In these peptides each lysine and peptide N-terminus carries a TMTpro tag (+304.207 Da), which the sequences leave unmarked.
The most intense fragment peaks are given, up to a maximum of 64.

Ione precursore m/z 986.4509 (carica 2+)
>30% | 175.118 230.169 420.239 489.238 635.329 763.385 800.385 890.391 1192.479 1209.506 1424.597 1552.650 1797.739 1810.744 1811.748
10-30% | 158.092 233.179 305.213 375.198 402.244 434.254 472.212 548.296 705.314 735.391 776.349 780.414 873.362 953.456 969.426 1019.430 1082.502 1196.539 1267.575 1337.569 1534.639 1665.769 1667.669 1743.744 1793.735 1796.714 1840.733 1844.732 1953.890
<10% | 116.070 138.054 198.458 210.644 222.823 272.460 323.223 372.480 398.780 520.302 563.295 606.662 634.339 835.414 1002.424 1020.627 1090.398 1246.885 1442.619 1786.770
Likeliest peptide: DQSQW(+3.99)ENASENAER, very likely, 90%
Modified residues: oxidation to kynurenine on W5; Formula: C73[13C]7H123N23[15N]2O33; Calculated mass: 1970.8891 Da; Precursor error: -0.9 ppm; Bond coverage: 11 of 13; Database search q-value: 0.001; Taxon: Mus musculus; Measured neutral mass: 1970.887 Da; Residues the ladder does not order: S9-E10, A12-E13
Identified fragments: y_1-NH3 (158.092), y_1 (175.118), cleaved tag (305.213), y_3 (375.198), b_1 (420.239), y_4-NH3 (472.212), y_4 (489.238), a_2 (520.302), b_2 (548.296), b_3 (635.329), y_6 (705.314), a_4 (735.391), b_4 (763.385), y_7 (776.349), y_8-NH3 (873.362), y_8 (890.391), b_5 (953.456), y_9 (1019.430), b_6 (1082.502), y_10-NH3 (1192.479), b_7 (1196.539), y_10 (1209.506), b_8 (1267.575), y_11 (1337.569), y_12 (1424.597), y_13-H2O (1534.639), y_13 (1552.650)

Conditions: Sample species: Mus musculus. Sample conditions: strain: C57BL/6J; genotype: wild type; mixed in run: ages 6, 15, 24 and 30 months. Proteolysis was carried out with trypsin. These spectra were measured on Orbitrap Fusion Lumos.